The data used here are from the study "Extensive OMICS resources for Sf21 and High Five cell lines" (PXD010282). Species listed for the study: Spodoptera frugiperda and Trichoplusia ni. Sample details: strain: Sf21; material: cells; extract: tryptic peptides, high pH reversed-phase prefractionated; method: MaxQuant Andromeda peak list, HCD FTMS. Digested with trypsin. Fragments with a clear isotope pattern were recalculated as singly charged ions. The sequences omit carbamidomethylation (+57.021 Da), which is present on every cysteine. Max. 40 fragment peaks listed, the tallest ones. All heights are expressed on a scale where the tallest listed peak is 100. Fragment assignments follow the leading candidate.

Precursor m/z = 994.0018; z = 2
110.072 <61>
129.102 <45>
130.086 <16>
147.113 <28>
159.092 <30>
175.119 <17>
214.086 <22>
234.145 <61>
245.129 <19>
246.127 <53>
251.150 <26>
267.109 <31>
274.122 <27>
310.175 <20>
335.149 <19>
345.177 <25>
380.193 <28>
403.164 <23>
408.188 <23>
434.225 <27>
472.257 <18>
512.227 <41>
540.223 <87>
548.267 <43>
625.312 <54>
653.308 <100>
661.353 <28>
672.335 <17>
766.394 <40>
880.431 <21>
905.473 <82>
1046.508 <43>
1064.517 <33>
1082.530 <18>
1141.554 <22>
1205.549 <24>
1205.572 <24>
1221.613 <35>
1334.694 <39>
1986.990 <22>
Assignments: 147.113 [y1] | 234.145 [y2] | 434.225 [y4] | 548.267 [y5] | 661.353 [y6] | 905.473 [y8] | 1221.613 [y11] | 1334.694 [y12] | 274.122 [b2] | 403.164 [b3] | 540.223 [b4] | 653.308 [b5] | 766.394 [b6] | 880.431 [b7] | 1082.530 [b9] | 129.102 [y1-H2O] | 130.086 [y1-NH3] | 345.177 [y3-H2O] | 1064.517 [b9-H2O] | 246.127 [a2] | 512.227 [a4] | 625.312 [a5] | 1986.990 [p] | 245.129 [internal PF] | 251.150 [internal HL] | 267.109 [internal EH] | 380.193 [internal IEH] | 472.257 [internal PFLN] | 672.335 [internal PFLNAE] | 110.072 [immonium H]
Top hit: CIEHLINTTPFLNAESK (prob. 0.99)
PTMs: only the fixed ones
Mass error: +0.5 ppm
Explained intensity: 83%
Bond coverage: 12 of 16
Order not shown by the fragments: C1-I2, P10-F11, A14-E15